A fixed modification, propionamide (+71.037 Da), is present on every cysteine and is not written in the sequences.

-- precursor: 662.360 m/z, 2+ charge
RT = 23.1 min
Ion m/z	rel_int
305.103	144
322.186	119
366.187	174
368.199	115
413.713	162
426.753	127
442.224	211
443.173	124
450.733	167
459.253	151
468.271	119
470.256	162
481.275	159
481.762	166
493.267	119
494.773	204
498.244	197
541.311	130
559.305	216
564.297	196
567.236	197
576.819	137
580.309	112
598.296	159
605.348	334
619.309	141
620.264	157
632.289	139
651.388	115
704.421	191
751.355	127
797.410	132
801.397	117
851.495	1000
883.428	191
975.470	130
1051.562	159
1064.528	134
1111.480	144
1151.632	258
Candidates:
#1 ATATQFVHHALK - 90%
Mods: none | Molecular formula: C60H94N18O16 | Intensity explained: 32% | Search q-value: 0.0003 | Protein match: Ras GTPase-activating protein 1 (RASA1, P20936) | Protein positions: 804-815 | Protein's organism: Homo sapiens
Peak assignments: internal HAL 322.19 | y8-NH3^2 481.76 | b11-H2O^2 580.31 | y5 605.35 | y6 704.42 | y7 851.50 | b10 1064.53 | y10 1151.63

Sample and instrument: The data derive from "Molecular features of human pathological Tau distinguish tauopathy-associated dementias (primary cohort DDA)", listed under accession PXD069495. The specimen is from Homo sapiens. Recorded for this sample: material: cerebral cortex; clinical group: Alzheimer disease; extract: sarkosyl-insoluble fraction. Peptides were generated by digestion with trypsin. For these measurements the instrument was timsTOF Pro.